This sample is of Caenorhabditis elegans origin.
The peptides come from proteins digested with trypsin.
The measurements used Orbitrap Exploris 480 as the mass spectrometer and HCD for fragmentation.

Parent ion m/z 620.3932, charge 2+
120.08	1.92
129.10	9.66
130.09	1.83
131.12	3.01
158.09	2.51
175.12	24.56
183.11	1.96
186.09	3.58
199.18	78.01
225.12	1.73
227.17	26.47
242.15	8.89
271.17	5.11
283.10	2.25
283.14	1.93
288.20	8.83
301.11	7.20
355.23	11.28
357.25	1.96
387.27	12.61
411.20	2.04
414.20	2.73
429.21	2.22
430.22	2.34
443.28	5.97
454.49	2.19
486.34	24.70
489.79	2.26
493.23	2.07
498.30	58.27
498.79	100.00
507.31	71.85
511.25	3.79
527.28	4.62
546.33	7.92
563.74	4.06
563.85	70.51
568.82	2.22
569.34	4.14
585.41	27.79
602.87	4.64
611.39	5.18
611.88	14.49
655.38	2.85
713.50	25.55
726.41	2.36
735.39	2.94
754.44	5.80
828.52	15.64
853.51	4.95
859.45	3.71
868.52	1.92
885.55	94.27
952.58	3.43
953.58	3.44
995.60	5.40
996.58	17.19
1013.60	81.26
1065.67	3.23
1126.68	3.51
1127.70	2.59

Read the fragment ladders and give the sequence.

Neutral precursor mass: 1238.772 Da, from m/z 620.3932 at charge 2+.

y ions, from the C-terminus, starting at water plus a proton (19.018):
y1 175.12: +156.10 = R
y2 288.20: +113.08 = L/I
y3 387.27: +99.07 = V
y4 486.34: +99.07 = V
y5 585.41: +99.07 = V
y6 713.50: +128.09 = K
y7 828.52: +115.02 = D
y8 885.55: +57.03 = G
y9 1013.60: +128.05 = Q
The whole peptide (MH+) lies 226.18 above the last y ion, matching maybe L/I + L/I

From a start of one proton (1.007), the b ions read from the N-terminal end:
b2 227.17: +226.16 = maybe L/I + L/I
b3 355.23: +128.06 = Q
b5 527.28: +172.05 = a mass that would fit D + G
b6 655.38: +128.10 = K
b7 754.44: +99.06 = V
b8 853.51: +99.07 = V
b9 952.58: +99.07 = V
b10 1065.67: +113.09 = L/I
From the final b ion to the whole peptide (MH+ minus water): 156.10 = R

What the steps support is [gap 226.16]QGDKVVVLR; they leave the rest open. Each L may be isoleucine.

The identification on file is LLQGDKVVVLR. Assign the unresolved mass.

- LL: calculated 226.168, observed 226.16
Whole peptide: calculated 1238.771 Da, measured 1238.772.

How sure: very high, 99%
Interpreted peaks: 158.09 -> y1-17, 175.12 -> y1, 186.09 -> int(QG), 199.18 -> a2, 227.17 -> b2, 242.15 -> int(LQ), 271.17 -> y2-17, 288.20 -> y2, 301.11 -> int(QGD), 355.23 -> b3, 357.25 -> y6^2, 387.27 -> y3, 414.20 -> int(LQGD), 429.21 -> int(QGDK), 443.28 -> y8^2, 486.34 -> y4, 498.30 -> y9-18^2, 498.79 -> y9-17^2, 507.31 -> y9^2, 527.28 -> b5, 563.85 -> y10^2, 585.41 -> y5, 611.39 -> precursor-18^2, 611.88 -> precursor-17^2, 655.38 -> b6, 713.50 -> y6, 754.44 -> b7, 828.52 -> y7, 853.51 -> b8, 868.52 -> y8-17, 885.55 -> y8, 952.58 -> b9, 953.58 -> b9 13C, 995.60 -> y9-18, 996.58 -> y9-17, 1013.60 -> y9, 1065.67 -> b10